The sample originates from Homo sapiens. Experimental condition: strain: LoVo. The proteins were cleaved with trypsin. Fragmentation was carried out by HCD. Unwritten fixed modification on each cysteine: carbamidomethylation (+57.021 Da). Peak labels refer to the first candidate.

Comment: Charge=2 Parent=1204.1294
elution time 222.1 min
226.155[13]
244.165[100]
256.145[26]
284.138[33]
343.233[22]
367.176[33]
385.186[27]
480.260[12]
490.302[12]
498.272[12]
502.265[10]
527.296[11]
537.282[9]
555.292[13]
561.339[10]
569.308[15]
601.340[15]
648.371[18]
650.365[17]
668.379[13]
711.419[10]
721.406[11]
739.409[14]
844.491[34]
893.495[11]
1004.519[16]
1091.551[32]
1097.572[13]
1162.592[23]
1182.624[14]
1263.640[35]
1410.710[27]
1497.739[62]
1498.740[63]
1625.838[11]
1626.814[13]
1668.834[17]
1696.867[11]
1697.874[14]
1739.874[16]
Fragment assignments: 226.155 y2-H2O | 244.165 y2 | 256.145 int PW-CO | 284.138 int PW | 343.233 y3 | 367.176 int PWT-H2O | 385.186 int PWT | 490.302 y4 | 498.272 int LPWT | 502.265 int PVSAF | 527.296 a5 | 537.282 b5-H2O | 555.292 b5 | 561.339 y5 | 569.308 int PWTLA | 648.371 y6 | 650.365 b6-H2O | 668.379 b6 | 711.419 a7 | 721.406 b7-H2O | 739.409 b7 | 844.491 y8 | 893.495 b8-NH3 | 1004.519 y9 | 1091.551 y10 | 1162.592 y11 | 1263.640 y12 | 1410.710 y13 | 1497.739 y14 | 1498.740 y14 M+1 | 1668.834 y15 | 1739.874 y16
Suggested sequence: GLPWTLAK[Carbamyl]SFTASCPVSAFVPK, 0.99
Molecular formula: C112H171N27O30S; Calculated monoisotopic mass: 2406.2406 Da; Precursor mass error: +1.5 ppm; Bond coverage: 15 of 21; Protein: Oxaloacetate tautomerase FAHD1, mitochondrial (FAHD1, Q6P587); Position in protein: 113-134; Species: Homo sapiens